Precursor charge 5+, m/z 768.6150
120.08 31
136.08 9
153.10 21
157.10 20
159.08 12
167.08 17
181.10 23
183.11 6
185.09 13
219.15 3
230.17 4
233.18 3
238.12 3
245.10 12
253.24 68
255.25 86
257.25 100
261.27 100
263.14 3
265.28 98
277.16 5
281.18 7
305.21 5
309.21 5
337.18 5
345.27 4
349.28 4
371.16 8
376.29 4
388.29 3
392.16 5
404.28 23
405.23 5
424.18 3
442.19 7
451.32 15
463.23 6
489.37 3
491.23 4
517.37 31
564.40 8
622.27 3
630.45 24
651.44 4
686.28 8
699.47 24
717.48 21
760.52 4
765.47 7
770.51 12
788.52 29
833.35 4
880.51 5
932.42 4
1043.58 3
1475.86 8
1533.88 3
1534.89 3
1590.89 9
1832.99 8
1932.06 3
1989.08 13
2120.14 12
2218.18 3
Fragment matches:
  451.32 y1 +K[TMTpro]
  564.40 y2 +L
  651.44 y3 +S
  765.47 y4 +N
  880.51 y5 +D
  1475.86 y7 +K[TMTpro]Y
  1590.89 y8 +D
  1832.99 y10 +NQ
  1932.06 y11 +V
  1989.08 y12 +G
  2120.14 y13 +M
  404.28 b1 +[TMTpro]-V
  517.37 b2 +I
  630.45 b3 +I
  717.48 b4 +S
  788.52 b5 +A
  699.47 b4-18
  770.51 b5-18
  376.29 a1
  489.37 a2
  760.52 a5
  371.16 int(PSAD)
  392.16 int(PM[Oxidation]F)
  442.19 int(PSADA)
  491.23 int(PM[Oxidation]FV)
  622.27 int(PM[Oxidation]FVM)
  120.08 immonium F
  136.08 immonium Y
  305.21 intact tag
Candidate peptides: {"[TMTpro]-VIISAPSADAPM[Oxidation]FVMGVNQDK[TMTpro]YDNSLK[TMTpro]": "fair", "[TMTpro]-VIISAPSADAPMFVM[Oxidation]GVNQDK[TMTpro]YDNSLK[TMTpro]": "speculative"}
Same sequence; the site is what is uncertain.
Neutral mass: 3838.039 Da

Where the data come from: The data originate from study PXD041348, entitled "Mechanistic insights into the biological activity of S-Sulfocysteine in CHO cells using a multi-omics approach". Derived from Cricetulus griseus. Recorded for this sample: run type: fraction series; strain: CHO-K1 GS; material: cells; extract: tryptic peptides, high pH reversed-phase fraction; fraction: fraction 4. The sample was digested using trypsin. The instrument used was timsTOF Pro.